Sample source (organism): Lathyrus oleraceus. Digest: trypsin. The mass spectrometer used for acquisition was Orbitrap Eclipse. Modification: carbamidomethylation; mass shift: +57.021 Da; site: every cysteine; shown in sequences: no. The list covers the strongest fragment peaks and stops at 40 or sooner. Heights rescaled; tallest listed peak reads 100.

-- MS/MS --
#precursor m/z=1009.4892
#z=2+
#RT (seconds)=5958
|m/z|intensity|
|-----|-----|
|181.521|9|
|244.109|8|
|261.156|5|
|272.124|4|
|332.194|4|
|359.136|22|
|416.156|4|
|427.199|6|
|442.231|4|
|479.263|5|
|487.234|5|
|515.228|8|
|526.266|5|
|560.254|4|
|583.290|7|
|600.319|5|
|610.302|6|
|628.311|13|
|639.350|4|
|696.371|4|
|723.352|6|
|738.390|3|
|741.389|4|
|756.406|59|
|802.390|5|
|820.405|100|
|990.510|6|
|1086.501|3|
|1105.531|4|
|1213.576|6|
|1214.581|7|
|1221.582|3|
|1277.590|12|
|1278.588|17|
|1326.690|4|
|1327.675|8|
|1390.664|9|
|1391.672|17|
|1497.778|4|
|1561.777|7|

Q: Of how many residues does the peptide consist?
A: It has 20 residues.

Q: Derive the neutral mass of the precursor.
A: It is 2016.964 Da, since (m/z − 1.00728) × 2 gives that value.

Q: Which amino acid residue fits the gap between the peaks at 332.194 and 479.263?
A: Delta = 147.069; match: phenylalanine (F) (residue mass 147.068).

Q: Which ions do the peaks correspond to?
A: y3 = 261.156 | y4 = 332.194 | y5 = 479.263 | y7 = 723.352 | y8 = 820.405 | y10 = 990.510 | y11 = 1105.531 | y13 = 1277.590 | y14 = 1390.664 | b2 = 244.109 | b3 = 359.136 | b5 = 515.228 | b6 = 628.311 | b7 = 741.389 | y8-64 = 756.406 | b6-18 = 610.302 | a5 = 487.234 | a6 = 600.319 | int(DVG) = 272.124 | int(PPM[Oxidation]FA) = 560.254 | y13 M+1 = 1278.588

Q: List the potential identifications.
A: GWDVGILGDDGIPPM[Oxidation]FAGGK
Confidence: 99%

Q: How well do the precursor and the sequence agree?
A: We calculate m/z 1009.4880, so the error is +1.2 ppm.

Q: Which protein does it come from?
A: peptidylprolyl isomerase (KIW84_072207, A0A9D4VMD4, Pisum sativum), residues 155 to 174.